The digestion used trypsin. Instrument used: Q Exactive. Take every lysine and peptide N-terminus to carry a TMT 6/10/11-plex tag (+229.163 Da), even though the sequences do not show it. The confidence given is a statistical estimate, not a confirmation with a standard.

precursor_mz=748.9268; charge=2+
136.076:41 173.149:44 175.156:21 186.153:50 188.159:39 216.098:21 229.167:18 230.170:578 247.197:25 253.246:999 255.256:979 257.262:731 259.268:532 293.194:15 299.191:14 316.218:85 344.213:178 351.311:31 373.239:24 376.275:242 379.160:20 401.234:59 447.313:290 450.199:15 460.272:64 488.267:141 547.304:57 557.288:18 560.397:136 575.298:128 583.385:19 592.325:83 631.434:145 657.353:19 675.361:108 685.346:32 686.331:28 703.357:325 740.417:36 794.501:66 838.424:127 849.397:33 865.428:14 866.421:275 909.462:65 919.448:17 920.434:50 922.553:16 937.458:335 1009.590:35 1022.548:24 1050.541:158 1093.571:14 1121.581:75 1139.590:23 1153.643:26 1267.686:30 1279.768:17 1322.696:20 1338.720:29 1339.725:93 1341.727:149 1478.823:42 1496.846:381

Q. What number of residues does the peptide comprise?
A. Its length is 10 residues.

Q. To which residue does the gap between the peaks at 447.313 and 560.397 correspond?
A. The gap is 113.084, which matches leucine or isoleucine (L/I), residue mass 113.084.

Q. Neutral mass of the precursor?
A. 1495.839 Da. Working: subtract the proton mass 1.00728 from the m/z, then multiply by 2.

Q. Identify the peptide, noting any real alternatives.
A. NGSSQYAIAK (confidence 0.99)

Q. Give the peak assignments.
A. immonium Y 136.08, tag ion 230.17, a_1+ 316.22, b_1+ 344.21, a_2+ 373.24, y_1+ 376.28, internal-SQY 379.16, b_2+ 401.23, y_2+ 447.31, internal-SQYA 450.20, a_3+ 460.27, b_3+ 488.27, a_4+ 547.30, b_4-H2O+ 557.29, y_3+ 560.40, b_4+ 575.30, y_4+ 631.43, a_5+ 675.36, b_5-H2O+ 685.35, b_5-NH3+ 686.33, b_5+ 703.36, parent-NH3++ 740.42, y_5+ 794.50, a_6+ 838.42, b_6-NH3+ 849.40, b_6+ 866.42, a_7+ 909.46, b_7-H2O+ 919.45, b_7-NH3+ 920.43, y_6+ 922.55, b_7+ 937.46, y_7+ 1009.59, a_8+ 1022.55, b_8+ 1050.54, b_9+ 1121.58, y_9+ 1153.64, parent+ 1496.85

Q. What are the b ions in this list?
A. b1, b2, b3, b4, b5, b6, b7, b8 and b9.

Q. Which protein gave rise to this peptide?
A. Histone H1 (P08283, Pisum sativum), residues 80 to 89 (not unique: other genes encoding it, 14).

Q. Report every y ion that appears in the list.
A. y1, y2, y3, y4, y5, y6, y7 and y9.